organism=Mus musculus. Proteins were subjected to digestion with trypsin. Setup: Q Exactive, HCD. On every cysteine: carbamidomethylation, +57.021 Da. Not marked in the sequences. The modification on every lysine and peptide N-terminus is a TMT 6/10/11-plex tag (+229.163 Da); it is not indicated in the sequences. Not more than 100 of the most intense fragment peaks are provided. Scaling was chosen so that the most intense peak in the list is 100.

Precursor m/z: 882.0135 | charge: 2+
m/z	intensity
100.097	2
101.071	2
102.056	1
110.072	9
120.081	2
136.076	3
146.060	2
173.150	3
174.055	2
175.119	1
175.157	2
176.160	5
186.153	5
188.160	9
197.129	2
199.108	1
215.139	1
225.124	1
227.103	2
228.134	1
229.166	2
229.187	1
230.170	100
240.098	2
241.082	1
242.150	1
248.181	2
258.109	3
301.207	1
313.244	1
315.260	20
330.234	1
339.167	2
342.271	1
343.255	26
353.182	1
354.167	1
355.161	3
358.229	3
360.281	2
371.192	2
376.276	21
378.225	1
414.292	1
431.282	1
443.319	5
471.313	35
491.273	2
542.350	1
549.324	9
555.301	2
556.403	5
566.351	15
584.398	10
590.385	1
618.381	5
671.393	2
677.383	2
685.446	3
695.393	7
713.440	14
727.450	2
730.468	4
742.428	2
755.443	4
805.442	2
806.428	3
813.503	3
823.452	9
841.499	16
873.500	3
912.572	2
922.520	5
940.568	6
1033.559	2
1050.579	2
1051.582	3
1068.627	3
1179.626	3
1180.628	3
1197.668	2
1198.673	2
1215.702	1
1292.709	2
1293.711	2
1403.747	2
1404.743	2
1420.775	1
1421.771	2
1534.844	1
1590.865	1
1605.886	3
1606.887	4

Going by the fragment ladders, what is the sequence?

The precursor ion at m/z 882.0135 carries charge 2+, so its neutral mass is 1762.012 Da.

Stepping through the y ions from the C-terminus, beginning from water plus a proton (19.018):
y1 175.119: +156.101 = R
y? 1051.582: +876.463 = a gap of unknown composition
y? 1179.626: +128.044 = Q
y? 1292.709: +113.083 = L/I
y? 1420.775: +128.066 = a mass that would fit Q, or A + G
From the last y ion to the whole peptide (MH+): 342.24 = L/I with the terminal +229.16

Take a proton (1.007) as the start and read the b series from the N-terminus:
b1 343.255: +342.248 = L/I with the terminal +229.16
b2 414.292: +71.037 = A
b3 471.313: +57.021 = G
b4 584.398: +113.085 = L/I
b6 841.499: +257.101 = a mass that would fit A + W, or C(+57.02) + P, or E + Q

Joining the ladders at b 841.499 and y 1051.582: 129.05 = E
Joining the ladders at b 841.499 and y 175.119: 747.41 = a gap of unknown composition

Result: LAGLQE[747.41]R, incomplete where a mass is shown. Mass does not tell L from I, so L stands for either.

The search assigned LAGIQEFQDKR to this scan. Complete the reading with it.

747.41 = FQDK(tmt) (calculated 747.412)
Total: 1762.014 Da calculated, 1762.012 Da from the precursor.

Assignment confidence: high, 98%
Peak labels: whole tag at 230.170, b3 at 471.313, b1 at 343.255, a1 at 315.260, b6 at 841.499, b4 at 584.398, a3 at 443.319, a4 at 556.403, y6 at 1051.582, precursor-NH3 2+ at 873.500, y7 iso1 at 1180.628, y7 at 1179.626, a6 at 813.503, immonium Q at 101.071, y8 iso1 at 1293.711, y6-H2O at 1033.559, y10 iso1 at 1421.771, y10-NH3 iso1 at 1404.743, internal-IQE at 371.192, y8 at 1292.709, immonium F at 120.081, y10-NH3 at 1403.747, internal-AGI at 242.150, immonium E at 102.056, y10 at 1420.775, internal-IQE-H2O at 353.182, b2 at 414.292, y1 at 175.119